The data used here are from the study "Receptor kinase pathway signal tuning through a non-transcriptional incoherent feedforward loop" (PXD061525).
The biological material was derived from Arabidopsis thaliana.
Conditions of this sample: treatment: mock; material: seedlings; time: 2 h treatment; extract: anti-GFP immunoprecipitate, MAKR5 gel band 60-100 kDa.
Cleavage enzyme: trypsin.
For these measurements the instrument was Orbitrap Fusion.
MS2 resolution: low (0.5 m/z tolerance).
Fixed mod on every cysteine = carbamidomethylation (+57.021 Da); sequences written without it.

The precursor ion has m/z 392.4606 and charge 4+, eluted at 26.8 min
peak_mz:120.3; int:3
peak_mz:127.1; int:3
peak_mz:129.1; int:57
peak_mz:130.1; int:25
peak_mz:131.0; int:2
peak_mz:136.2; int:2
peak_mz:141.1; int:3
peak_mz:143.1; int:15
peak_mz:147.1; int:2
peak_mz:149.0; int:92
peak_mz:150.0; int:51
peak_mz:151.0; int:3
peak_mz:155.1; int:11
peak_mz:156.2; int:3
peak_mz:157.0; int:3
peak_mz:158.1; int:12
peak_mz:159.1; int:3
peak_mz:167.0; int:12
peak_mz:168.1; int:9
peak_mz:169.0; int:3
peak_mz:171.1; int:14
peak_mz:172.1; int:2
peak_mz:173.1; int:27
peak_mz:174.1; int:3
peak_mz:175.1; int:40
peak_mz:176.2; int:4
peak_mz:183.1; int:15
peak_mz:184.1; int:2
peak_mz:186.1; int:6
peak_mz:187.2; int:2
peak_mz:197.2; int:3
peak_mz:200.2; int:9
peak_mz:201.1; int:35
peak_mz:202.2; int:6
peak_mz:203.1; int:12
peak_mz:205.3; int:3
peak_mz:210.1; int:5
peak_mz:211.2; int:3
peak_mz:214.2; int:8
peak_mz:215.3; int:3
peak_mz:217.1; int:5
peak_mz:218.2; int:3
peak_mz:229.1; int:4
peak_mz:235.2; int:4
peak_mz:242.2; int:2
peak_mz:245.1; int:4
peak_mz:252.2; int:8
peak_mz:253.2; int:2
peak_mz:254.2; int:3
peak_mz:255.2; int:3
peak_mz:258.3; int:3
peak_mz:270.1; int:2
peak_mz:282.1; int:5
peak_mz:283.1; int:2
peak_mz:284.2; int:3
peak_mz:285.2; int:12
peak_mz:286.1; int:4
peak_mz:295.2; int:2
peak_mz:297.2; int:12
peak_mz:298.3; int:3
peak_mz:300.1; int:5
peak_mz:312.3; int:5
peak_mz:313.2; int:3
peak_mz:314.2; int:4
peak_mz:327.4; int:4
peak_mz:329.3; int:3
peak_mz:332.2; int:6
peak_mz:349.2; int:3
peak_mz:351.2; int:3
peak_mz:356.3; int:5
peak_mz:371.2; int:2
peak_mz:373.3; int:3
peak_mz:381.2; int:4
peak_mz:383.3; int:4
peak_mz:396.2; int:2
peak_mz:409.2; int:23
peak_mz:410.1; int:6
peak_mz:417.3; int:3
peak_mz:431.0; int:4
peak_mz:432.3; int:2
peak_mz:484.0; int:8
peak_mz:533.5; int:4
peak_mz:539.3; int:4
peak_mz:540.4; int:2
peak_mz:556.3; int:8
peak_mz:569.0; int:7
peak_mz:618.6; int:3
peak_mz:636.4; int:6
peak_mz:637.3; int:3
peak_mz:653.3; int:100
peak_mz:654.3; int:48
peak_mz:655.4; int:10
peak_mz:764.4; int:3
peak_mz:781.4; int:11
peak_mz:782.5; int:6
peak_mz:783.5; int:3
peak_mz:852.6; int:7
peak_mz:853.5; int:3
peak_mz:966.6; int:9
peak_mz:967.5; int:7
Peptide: MAEVAVNAKPFPHR [very strong]
Calculated mass: 1565.8137 Da | Precursor error: -0.2 ppm
Ions assigned:
- 653.3: y5
- 654.3: y5 isotope
- 175.1: y1
- 409.2: y3
- 158.1: y1-NH3
- 203.1: b2
- 285.2: y7 3+
- 781.4: y6
- 966.6: y8
- 556.3: y4
- 967.5: y8 isotope
- 332.2: b3
- 410.1: y3 isotope
- 782.5: y6 isotope
- 764.4: y6-NH3